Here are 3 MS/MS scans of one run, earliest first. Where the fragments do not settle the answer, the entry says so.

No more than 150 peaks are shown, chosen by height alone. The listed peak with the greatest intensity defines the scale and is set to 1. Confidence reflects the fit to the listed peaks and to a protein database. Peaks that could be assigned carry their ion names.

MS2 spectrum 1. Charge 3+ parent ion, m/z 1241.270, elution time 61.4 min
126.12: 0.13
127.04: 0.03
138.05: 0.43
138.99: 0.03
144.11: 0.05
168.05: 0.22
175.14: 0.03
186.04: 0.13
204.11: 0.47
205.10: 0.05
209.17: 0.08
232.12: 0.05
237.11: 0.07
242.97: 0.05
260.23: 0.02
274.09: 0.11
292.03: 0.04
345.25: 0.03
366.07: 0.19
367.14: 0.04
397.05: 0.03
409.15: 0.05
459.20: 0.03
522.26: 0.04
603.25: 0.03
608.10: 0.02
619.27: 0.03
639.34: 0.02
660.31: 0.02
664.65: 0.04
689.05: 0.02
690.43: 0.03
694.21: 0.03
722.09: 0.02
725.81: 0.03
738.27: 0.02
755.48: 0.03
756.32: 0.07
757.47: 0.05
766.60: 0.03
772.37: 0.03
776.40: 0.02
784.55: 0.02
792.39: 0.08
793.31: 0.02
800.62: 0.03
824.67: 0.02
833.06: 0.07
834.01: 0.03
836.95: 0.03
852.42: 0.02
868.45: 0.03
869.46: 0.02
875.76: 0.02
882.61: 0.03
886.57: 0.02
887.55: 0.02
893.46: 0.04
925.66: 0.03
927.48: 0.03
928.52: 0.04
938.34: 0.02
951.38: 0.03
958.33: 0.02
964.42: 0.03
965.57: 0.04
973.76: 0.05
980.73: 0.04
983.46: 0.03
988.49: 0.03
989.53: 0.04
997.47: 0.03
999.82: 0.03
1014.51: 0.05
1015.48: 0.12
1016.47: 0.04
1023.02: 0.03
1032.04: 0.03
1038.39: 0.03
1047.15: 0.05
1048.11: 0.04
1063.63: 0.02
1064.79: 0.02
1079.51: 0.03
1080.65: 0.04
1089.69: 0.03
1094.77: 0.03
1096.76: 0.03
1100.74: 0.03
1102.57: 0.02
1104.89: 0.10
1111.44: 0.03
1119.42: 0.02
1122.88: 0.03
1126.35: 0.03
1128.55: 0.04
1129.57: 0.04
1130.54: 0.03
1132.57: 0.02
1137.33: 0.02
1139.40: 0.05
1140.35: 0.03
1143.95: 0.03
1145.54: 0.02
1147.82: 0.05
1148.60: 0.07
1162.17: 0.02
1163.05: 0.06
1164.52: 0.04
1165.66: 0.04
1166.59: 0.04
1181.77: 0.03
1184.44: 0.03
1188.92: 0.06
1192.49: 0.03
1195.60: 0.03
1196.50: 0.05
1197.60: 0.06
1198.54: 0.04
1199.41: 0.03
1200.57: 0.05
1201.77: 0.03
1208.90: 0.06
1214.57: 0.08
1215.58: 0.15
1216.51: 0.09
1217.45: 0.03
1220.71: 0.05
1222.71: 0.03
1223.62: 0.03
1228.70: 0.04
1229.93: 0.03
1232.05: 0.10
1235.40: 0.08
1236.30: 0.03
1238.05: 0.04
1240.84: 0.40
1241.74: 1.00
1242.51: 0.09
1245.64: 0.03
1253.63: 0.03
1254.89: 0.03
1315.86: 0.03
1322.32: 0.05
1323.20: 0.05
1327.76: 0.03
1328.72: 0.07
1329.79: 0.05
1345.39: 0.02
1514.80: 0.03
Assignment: not identified

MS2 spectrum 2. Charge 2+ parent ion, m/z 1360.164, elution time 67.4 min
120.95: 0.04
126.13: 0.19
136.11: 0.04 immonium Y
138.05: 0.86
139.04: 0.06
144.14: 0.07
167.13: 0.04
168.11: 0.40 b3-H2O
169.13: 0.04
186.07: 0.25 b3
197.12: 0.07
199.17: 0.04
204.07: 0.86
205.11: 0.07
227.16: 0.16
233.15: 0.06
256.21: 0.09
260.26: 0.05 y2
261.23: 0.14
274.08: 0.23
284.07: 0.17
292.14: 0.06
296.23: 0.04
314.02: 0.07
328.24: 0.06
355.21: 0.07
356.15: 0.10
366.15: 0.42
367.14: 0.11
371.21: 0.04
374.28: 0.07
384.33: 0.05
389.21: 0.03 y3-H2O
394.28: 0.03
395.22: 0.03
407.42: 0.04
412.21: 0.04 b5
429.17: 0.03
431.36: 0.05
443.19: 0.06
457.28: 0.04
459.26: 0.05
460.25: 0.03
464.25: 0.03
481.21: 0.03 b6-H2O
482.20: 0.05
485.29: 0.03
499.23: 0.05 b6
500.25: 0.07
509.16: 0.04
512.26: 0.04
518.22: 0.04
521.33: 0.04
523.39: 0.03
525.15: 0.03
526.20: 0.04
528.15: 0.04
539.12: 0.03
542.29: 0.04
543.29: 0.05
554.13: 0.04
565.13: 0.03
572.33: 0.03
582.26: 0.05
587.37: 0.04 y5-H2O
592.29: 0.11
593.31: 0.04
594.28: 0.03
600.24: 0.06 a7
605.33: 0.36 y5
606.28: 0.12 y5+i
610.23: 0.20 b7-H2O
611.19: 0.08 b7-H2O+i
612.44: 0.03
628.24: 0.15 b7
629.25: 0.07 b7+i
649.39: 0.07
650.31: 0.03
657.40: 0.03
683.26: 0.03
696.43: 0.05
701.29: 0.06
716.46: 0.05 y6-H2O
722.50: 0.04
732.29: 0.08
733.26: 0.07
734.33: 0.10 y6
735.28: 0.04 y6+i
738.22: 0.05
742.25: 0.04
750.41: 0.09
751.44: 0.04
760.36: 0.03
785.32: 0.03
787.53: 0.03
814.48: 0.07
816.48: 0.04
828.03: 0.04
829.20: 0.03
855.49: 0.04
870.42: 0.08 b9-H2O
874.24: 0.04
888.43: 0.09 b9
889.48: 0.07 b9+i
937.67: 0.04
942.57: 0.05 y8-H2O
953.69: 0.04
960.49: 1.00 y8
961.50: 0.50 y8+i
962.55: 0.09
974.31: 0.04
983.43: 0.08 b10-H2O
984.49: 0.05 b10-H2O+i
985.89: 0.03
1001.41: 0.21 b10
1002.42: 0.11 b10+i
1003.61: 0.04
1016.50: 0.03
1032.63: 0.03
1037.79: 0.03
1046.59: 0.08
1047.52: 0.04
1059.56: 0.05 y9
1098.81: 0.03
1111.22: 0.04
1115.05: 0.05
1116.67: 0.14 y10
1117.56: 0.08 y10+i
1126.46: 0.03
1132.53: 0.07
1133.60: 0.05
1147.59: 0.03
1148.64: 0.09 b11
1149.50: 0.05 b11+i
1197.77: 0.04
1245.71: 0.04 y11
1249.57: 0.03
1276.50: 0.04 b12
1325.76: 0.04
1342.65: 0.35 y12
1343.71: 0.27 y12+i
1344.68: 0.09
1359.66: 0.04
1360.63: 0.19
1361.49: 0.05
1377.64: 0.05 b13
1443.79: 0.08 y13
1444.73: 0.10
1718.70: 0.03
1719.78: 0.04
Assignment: GAGPESEPYIFQTPEGVPEQ(deam)PTFLK
Chance of being right: 0.95
Modified residues: deamidation on Q20; Molecular formula: C125H183N27O41; Taxon: Homo sapiens

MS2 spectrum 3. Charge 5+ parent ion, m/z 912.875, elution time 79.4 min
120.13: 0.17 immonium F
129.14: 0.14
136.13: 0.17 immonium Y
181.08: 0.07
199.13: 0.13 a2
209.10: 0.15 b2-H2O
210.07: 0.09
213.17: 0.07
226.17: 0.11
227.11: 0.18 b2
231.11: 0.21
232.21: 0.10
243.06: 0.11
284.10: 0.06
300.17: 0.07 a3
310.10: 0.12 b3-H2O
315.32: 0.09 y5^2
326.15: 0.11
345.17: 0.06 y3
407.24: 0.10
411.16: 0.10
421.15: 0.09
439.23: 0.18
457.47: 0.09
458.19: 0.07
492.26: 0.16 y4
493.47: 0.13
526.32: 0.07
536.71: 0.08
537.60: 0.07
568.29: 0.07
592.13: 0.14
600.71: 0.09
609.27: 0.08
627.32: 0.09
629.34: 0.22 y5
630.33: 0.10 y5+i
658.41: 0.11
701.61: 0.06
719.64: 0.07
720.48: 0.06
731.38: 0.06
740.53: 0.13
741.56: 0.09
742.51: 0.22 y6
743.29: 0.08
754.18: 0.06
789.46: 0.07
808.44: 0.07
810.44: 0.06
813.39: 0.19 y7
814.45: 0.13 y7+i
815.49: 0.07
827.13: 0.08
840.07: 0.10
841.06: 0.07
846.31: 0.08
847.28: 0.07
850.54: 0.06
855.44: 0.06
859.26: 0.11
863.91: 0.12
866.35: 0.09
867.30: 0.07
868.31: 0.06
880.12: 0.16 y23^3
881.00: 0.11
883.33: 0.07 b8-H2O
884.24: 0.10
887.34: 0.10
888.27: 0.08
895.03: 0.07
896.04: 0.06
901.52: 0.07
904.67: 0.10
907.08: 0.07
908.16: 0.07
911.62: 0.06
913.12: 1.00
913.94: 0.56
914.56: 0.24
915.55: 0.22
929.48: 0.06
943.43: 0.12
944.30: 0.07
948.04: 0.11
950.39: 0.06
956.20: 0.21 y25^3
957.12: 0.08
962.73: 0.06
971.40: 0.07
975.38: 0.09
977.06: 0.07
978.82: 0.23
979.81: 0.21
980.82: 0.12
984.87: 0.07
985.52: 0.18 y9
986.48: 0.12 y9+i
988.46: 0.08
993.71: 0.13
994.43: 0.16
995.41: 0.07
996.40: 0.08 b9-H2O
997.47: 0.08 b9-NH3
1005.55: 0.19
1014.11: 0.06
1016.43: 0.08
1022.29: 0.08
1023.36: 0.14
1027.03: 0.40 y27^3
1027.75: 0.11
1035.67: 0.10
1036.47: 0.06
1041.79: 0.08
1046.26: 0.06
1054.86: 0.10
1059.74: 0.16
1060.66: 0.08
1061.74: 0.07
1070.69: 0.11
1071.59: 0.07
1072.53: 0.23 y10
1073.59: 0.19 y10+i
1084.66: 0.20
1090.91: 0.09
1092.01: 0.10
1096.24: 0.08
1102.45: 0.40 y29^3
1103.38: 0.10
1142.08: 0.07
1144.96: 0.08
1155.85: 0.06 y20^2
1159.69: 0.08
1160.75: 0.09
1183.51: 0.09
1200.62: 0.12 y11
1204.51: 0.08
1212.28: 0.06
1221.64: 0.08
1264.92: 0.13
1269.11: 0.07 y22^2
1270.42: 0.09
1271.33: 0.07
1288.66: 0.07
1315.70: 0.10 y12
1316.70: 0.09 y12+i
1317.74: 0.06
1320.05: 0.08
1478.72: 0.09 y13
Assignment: EPTESTQQLNKPEVLEVTLNR(cit)PFLFAVYDQSATALHFLGR
Chance of being right: 0.25
Not ruled out: EPTESTQQLNKPEVLEVTLN(deam)RPFLFAVYDQSATALHFLGR 0.25; EPTESTQQLNKPEVLEVTLNRPFLFAVYDQSATALHFLGR as its M+1 isotope 0.20; EPTESTQQLN(deam)KPEVLEVTLNRPFLFAVYDQSATALHFLGR 0.05

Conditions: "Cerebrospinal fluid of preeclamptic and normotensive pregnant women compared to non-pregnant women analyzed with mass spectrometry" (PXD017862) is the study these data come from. Sample source (organism): Homo sapiens. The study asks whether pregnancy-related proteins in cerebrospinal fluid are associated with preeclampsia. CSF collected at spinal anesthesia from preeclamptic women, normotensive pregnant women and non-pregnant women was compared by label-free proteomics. The sample: material: cerebrospinal fluid; clinical group: non-pregnant. Digestion protease: trypsin. Fragment spectra were generated by HCD and measured on Orbitrap Fusion Lumos. Fragments were measured at unit resolution, so match them within 0.5 m/z.